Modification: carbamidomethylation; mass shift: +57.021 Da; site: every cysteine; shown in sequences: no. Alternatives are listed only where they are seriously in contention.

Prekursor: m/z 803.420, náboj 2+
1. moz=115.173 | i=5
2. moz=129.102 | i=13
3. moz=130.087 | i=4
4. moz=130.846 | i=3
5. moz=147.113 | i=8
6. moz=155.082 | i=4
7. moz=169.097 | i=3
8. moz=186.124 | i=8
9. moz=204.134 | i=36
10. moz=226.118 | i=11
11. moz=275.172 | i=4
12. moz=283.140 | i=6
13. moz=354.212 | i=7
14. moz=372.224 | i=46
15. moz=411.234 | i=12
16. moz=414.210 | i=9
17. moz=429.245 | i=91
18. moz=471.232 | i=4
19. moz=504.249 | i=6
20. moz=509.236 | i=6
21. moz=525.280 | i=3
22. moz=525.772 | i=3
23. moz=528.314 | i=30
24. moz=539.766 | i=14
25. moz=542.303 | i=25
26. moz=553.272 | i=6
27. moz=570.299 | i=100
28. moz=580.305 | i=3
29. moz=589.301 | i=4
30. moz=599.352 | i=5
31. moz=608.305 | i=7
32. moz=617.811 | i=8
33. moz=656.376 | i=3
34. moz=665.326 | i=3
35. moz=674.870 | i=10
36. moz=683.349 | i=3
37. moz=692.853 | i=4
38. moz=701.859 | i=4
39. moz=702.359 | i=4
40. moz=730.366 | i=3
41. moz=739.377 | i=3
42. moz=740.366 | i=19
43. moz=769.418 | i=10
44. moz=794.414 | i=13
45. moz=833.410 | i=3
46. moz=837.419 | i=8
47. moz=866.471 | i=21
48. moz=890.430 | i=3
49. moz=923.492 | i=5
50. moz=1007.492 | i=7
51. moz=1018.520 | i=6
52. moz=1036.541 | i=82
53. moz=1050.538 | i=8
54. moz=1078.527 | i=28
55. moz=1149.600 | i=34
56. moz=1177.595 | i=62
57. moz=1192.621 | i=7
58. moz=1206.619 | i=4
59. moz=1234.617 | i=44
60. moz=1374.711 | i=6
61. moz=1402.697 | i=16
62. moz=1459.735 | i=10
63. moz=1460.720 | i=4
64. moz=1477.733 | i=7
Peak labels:
147.113: y1
204.134: y2
275.172: y3
372.224: y4
429.245: y5
528.314: y6
599.352: y7
656.376: y8
769.418: y9
866.471: y10
923.492: y11
1036.541: y12
1192.621: y14
674.870: y15^2
414.210: b4
471.232: b5
570.299: b6
683.349: b7
740.366: b8
837.419: b9
1007.492: b11
504.249: b11^2
1078.527: b12
539.766: b12^2
1177.595: b13
589.301: b13^2
1234.617: b14
617.811: b14^2
1402.697: b16
701.859: b16^2
1459.735: b17
730.366: b17^2
129.102: y1-18
130.087: y1-17
186.124: y2-18
354.212: y4-18
553.272: b6-17
692.853: b16-18^2
542.303: a6
1050.538: a12
1149.600: a13
1206.619: a14
1374.711: a16
794.414: p-18^2
155.082: int(GP)
169.097: int(PA)
226.118: int(GPA)
283.140: int(GPAG)
509.236: int(P[Oxidation]GPP[Oxidation]GA)
702.359: b16^2 13C
Likeliest peptide: AGERGVP[Oxidation]GPP[Oxidation]GAVGPAGK
Confidence: 0.90
Competing matches: none found
Elemental formula: C68H112N22O23
Intensity explained: 93%
Bonds covered: 15 of 17
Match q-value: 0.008
Source protein: Collagen alpha-1(I) chain (COL1A1, P02452)
Position in protein: 595-612
Protein's organism: Homo sapiens
Neutral mass: 1604.825 Da

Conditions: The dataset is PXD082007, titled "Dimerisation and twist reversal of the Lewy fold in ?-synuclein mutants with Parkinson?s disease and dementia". Sample species: Homo sapiens. Cleavage enzyme: trypsin. The fragmentation method was HCD.